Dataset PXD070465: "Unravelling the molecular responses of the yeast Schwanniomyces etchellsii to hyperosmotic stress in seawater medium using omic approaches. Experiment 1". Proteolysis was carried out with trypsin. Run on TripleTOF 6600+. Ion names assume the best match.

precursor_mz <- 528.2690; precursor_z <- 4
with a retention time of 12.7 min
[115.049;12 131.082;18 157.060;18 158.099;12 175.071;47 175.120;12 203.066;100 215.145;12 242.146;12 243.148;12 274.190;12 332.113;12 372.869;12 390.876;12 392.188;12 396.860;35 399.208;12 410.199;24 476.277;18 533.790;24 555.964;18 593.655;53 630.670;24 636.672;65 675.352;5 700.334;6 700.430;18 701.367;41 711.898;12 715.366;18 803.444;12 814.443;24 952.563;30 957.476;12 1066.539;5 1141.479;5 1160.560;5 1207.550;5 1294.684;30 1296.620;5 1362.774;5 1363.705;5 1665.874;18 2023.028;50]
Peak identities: 175.071 is a2, 175.120 is y1, 203.066 is b2, 243.148 is NK internal, 274.190 is y2, 332.113 is b3, 476.277 is y8++, 533.790 is y9++, 555.964 is y14+++, 593.655 is y15+++, 636.672 is y16+++, 711.898 is y12++, 1141.479 is b10-H2O, 1294.684 is y11, 1665.874 is y14, 2023.028 is y17
Proposed peptides:
- SDELENKLDDHNKNALVR (firm)
Mods: none; Chemical formula: C87H144N28O33; Monoisotopic mass: 2109.0451 Da; Error: +0.9 ppm; Matched intensity: 54%; Bonds covered: 10 of 17; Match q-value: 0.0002